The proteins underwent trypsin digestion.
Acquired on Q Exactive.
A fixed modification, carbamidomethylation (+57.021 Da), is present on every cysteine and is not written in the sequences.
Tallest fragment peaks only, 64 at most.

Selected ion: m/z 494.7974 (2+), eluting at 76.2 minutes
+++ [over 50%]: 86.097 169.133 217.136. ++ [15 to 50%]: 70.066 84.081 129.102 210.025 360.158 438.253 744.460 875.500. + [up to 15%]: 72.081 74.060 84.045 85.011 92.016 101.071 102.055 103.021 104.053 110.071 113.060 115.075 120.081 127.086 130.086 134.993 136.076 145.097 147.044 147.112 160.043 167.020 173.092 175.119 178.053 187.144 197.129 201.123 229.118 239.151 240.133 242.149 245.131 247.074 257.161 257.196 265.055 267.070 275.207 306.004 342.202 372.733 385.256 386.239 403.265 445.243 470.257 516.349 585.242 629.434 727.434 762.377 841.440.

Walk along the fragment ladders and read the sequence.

From precursor m/z 494.7974 and charge 2+, the neutral mass comes to 987.580 Da.

y-ion series, C-terminus onward, starting at 19.018 (water plus a proton):
y1 147.112: +128.094 = K
y2 275.207: +128.095 = K
y3 403.265: +128.058 = Q
y4 516.349: +113.084 = L/I
y5 629.434: +113.085 = L/I
y6 744.460: +115.026 = D
y7 875.500: +131.040 = M
Last y ion to whole peptide (MH+): 113.09 = L/I

b ions: N-terminus first, starting mass one proton (1.007):
b2 245.131: +244.124 = a gap (could be F + P, or L/I + M, in either order)
b3 360.158: +115.027 = D

Matched to LMDLLQKK, 987.579 Da calc. These steps cannot tell L from I.

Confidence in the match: very high, 99%
Peaks accounted for: 86.097 = Imm-L/I, 217.136 = a(2), 744.460 = y(6), 129.102 = y(1)-18, 875.500 = y(7), 84.081 = Imm-K-17, 360.158 = b(3), 438.253 = y(7)^2, 147.112 = y(1), 275.207 = y(2), 516.349 = y(4), 629.434 = y(5), 245.131 = b(2), 104.053 = Imm-M, 130.086 = y(1)-17, 84.045 = Imm-Q-17, 229.118 = internal-DL, 403.265 = y(3), 201.123 = internal-DL-28, 342.202 = internal-DLL, 257.161 = internal-QK, 242.149 = internal-LQ, 101.071 = Imm-Q, 372.733 = y(6)^2, 386.239 = y(3)-17, 385.256 = y(3)-18, 247.074 = internal-MD, 727.434 = y(6)-17, 470.257 = internal-DLLQ, 257.196 = y(2)-18